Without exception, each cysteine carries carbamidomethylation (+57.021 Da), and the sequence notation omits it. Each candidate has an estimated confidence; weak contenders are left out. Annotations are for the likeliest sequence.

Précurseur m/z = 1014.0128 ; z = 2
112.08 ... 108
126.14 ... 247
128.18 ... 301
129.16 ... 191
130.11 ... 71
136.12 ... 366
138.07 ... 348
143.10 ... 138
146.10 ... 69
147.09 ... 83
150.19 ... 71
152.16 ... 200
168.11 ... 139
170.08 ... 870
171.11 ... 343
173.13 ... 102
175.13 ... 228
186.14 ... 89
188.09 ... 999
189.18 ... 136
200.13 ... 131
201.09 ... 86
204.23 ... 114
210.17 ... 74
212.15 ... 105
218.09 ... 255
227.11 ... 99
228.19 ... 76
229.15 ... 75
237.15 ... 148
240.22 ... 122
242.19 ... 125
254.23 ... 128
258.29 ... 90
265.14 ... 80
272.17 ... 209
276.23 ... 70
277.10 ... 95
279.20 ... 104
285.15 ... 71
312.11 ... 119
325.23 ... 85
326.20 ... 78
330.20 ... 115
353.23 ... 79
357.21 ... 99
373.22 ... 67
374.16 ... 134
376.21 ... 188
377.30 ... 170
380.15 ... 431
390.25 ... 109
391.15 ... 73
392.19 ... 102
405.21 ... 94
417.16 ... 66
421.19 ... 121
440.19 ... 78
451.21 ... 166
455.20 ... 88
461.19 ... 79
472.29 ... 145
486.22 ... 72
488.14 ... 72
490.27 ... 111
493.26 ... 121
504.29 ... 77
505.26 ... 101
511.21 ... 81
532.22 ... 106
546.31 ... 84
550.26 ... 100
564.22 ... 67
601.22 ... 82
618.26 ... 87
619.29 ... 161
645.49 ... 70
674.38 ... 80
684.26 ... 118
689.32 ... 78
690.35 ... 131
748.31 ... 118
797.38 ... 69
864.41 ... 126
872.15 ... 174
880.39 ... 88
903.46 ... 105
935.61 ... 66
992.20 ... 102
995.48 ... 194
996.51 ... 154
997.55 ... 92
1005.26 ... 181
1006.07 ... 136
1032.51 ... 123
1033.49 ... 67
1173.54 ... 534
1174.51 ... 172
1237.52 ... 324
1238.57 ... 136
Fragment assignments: a2+ (143.10) | y1+ (175.13) | y2-NH3+ (272.17) | b3+ (285.15) | y3+ (376.21) | y4-NH3+ (488.14) | y4+ (505.26) | y5+ (618.26) | y6+ (689.32) | b7-NH3+ (748.31) | y15++ (872.15) | b8+ (880.39) | y8+ (903.46) | b9+ (995.48) | b9+ M+1 (996.51) | precursor-H2O++ (1005.26) | y9+ (1032.51) | y9+ M+1 (1033.49) | b11+ (1237.52) | b11+ M+1 (1238.57)
Matches: {"AVNPNIRDDELTAIESNR": "99%"}
Chemical formula: C83H139N27O32; Backbone bonds with an ion: 10 of 17; Protein's organism: Escherichia coli; Precursor neutral mass: 2026.011 Da

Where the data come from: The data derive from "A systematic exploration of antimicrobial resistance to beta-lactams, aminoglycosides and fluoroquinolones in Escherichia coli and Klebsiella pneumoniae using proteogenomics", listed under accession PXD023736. Species sampled: Escherichia coli. Sample details: material: cell pellet; medium: Mueller-Hinton II broth; time: overnight culture. Proteins were cut into peptides with trypsin. Acquisition: HCD on Orbitrap Fusion Lumos. Fragment tolerance: 0.5 m/z.